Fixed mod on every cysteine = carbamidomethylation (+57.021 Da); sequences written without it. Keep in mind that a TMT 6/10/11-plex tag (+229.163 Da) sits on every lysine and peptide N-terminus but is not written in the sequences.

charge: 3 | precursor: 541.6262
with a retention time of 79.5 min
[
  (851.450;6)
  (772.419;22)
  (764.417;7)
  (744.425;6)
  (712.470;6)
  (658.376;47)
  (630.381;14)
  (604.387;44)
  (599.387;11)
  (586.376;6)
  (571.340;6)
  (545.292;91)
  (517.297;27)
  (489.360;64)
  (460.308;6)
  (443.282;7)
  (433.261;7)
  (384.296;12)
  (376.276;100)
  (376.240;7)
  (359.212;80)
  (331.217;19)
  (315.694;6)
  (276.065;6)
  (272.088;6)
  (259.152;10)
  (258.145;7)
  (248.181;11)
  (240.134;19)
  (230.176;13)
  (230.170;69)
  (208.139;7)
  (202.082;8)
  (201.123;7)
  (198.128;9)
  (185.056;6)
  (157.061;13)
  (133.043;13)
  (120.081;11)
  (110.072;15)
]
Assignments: 376.276 (y1 +K); 489.360 (y2 +L); 604.387 (y3 +D); 764.417 (y4 +C); 851.450 (y5 +S); 359.212 (b1 +E); 545.292 (b2 +W); 658.376 (b3 +L); 772.419 (b4 +N); 586.376 (y3-H2O); 331.217 (a1); 517.297 (a2); 630.381 (a3); 744.425 (a4); 202.082 (internal NS); 276.065 (internal CD); 133.043 (immonium C(cam)); 230.170 (tag ion)
Sequence: EWLNSCDLK [0.99]
Formula: C66[13C]8H117N15[15N]2O21S; Calculated monoisotopic mass: 1621.8540 Da; Bonds covered: 8 of 8; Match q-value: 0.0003; From protein: FACT complex subunit SPT16 (SUPT16H, Q9Y5B9); Position in protein: 884-892; Order taken from the database: none

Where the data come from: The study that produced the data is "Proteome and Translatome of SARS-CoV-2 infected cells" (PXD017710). The sample material stems from Homo sapiens. Sample details: run type: fraction series; material: cells; fraction: 5. Proteolytic enzyme: trypsin. MS2 spectra: HCD, acquired on Q Exactive HF.